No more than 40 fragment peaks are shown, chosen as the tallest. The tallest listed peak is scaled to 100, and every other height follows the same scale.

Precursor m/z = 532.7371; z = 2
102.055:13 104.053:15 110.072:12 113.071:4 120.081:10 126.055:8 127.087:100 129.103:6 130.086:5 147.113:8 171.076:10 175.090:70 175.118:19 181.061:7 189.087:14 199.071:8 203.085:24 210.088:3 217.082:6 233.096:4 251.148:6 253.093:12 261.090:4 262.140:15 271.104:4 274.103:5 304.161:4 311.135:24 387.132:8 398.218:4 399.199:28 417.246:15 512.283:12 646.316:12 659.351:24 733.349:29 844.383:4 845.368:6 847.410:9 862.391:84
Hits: unassigned

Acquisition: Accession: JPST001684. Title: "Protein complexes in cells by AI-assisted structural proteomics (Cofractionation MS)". Sample source (organism): Bacillus subtilis subsp. subtilis str. 168. Protein cleavage by trypsin. Source instrument: Q Exactive.